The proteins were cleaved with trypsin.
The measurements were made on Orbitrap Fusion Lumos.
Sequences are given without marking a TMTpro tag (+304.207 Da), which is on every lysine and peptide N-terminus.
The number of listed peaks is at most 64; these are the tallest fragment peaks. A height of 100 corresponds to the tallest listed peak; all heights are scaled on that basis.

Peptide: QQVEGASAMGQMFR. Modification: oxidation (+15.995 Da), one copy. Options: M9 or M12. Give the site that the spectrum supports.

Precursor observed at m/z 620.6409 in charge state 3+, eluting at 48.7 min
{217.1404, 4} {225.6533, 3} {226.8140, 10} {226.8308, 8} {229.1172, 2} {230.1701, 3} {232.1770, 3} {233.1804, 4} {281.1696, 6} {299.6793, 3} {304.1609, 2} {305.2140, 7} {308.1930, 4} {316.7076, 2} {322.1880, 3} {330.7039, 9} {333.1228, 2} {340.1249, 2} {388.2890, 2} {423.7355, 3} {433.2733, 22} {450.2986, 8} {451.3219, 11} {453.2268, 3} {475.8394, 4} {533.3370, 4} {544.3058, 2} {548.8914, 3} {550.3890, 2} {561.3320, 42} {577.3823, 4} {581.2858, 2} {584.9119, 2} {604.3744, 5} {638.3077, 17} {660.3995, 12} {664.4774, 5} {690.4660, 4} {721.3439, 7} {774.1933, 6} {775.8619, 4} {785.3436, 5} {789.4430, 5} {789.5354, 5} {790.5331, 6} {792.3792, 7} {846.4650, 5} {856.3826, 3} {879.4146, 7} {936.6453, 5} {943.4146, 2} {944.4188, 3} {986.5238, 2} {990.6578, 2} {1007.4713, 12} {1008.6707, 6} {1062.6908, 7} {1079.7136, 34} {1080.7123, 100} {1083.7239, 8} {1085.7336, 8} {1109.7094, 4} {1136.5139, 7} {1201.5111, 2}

On the basis of y3+ at 453.2268, y4+ at 581.2858 and y5+ at 638.3077, the site that fits is M9, not M12. QQVEGASAM[Oxidation]GQMFR, modified at M9.

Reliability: 0.99
Peaks accounted for: 561.3320 b2+, 433.2733 b1+, 638.3077 y5+, 660.3995 b3+, 1007.4713 y10-CH4SO+, 879.4146 y8-CH4SO+, 305.2140 intact tag, 792.3792 y7-CH4SO+, 721.3439 y6-CH4SO+, 1136.5139 y11-CH4SO+, 789.4430 b4+, 846.4650 b5+, 785.3436 y6+, 533.3370 a2+, 453.2268 y3+, 856.3826 y7+, 322.1880 y2+, 944.4188 y8+ 13C, 943.4146 y8+, 581.2858 y4+, 333.1228 int(M[Oxidation]GQ), 544.3058 b2-NH3+, 986.5238 b7-H2O+